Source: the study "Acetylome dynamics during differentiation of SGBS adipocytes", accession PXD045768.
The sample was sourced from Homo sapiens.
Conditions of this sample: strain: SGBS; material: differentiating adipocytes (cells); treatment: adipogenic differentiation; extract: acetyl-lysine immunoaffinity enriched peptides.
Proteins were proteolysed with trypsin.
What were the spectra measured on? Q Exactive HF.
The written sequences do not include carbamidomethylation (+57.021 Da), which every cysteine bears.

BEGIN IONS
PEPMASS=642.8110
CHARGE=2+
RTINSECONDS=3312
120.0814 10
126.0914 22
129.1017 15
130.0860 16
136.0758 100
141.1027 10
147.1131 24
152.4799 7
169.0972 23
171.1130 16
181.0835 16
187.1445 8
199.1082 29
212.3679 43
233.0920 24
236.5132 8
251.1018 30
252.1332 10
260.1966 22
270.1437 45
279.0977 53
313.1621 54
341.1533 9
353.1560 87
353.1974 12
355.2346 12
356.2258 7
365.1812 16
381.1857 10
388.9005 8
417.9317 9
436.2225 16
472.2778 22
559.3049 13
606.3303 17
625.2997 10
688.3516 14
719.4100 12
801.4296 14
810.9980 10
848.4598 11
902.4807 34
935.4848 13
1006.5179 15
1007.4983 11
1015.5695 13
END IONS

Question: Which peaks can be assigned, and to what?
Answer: [(147.11, "y1 +K"), (365.18, "y3 +SM"), (436.22, "y4 +A"), (606.33, "y5 +K(ac)"), (719.41, "y6 +L"), (848.46, "y7 +E"), (935.48, "y8 +S"), (1006.52, "y9 +A"), (279.10, "b2 +YD"), (129.10, "y1-H2O"), (130.09, "y1-NH3"), (251.10, "a2"), (355.23, "internal LK(ac)A"), (126.09, "imm K(ac)-NH3"), (136.08, "imm Y")]

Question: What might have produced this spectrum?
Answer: YDASELK(ac)ASMK (prob. 0.99)

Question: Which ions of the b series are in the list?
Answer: b2.

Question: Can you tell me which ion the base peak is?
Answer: For m/z 136.0758, the assignment is imm Y: the immonium ion of tyrosine.

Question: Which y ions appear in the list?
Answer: y1, y3, y4, y5, y6, y7, y8 and y9.

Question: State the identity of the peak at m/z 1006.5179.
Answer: Ion: y9. m/z: 1006.5179. Corresponds to the last 9 residues (ASELKASMK), charge 1+.